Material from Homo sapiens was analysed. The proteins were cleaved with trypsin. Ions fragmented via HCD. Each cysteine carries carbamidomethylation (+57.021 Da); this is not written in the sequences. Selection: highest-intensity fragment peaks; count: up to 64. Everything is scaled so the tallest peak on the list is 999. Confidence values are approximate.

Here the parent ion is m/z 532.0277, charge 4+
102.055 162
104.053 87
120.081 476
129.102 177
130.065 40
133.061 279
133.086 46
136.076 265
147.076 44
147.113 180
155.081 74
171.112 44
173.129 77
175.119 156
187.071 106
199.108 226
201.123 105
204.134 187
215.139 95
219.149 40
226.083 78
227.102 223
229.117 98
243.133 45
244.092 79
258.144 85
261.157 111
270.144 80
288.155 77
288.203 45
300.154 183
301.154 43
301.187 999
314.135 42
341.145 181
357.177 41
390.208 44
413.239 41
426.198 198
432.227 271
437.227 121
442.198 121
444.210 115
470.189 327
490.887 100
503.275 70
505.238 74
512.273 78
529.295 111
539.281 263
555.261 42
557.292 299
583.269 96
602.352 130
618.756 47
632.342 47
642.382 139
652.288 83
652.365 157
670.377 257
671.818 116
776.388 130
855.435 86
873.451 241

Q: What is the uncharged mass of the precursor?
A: First m/z − 1.00728, then × 4: 2124.082 Da.

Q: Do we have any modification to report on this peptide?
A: No, none to report.

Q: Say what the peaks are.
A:
  147.113 y_1
  204.134 y_2
  301.187 y_3
  432.227 y_4
  632.342 y_6
  873.451 y_9
  437.227 y_9(2+)
  671.818 y_13(2+)
  258.144 b_3
  444.210 b_5
  557.292 b_6
  670.377 b_7
  129.102 y_1-H2O
  855.435 y_9-H2O
  426.198 b_5-H2O
  539.281 b_6-H2O
  652.365 b_7-H2O
  529.295 a_6
  642.382 a_7
  155.081 int PG
  171.112 int GL
  173.129 int SI-CO
  187.071 int GE
  199.108 int PE-CO
  201.123 int SI
  215.139 int EL-CO
  226.083 int EN-H2O
  227.102 int PE
  243.133 int EL
  244.092 int EN
  270.144 int SSI-H2O
  288.155 int SSI
  300.154 int LGE
  341.145 int PEN
  357.177 int GLGE
  413.239 int LGEL
  470.189 int PENE
  102.055 immonium E
  104.053 immonium M

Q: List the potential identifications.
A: SGLGELILPENEPGSSIMPGK (confident)

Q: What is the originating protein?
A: Fumarate hydratase, mitochondrial (FH, P07954), residues 351 to 371.

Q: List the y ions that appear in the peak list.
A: y1, y2, y3, y4, y6, y9 and y13.